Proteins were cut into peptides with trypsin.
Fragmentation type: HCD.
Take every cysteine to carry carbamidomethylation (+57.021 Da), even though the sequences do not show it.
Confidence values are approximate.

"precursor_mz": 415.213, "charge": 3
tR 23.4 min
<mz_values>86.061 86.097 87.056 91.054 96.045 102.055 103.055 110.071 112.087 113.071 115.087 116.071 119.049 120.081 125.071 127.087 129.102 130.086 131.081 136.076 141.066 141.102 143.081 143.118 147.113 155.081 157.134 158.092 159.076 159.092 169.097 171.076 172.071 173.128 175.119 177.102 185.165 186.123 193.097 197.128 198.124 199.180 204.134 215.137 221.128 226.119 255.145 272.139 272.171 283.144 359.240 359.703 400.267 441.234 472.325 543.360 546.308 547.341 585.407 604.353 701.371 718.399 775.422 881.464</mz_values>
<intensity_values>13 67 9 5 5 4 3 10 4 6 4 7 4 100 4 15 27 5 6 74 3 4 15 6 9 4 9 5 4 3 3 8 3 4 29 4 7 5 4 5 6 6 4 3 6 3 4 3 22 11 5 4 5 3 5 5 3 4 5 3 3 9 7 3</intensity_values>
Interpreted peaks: none made
Top hit: no peptide assigned
Neutral mass: 1242.617 Da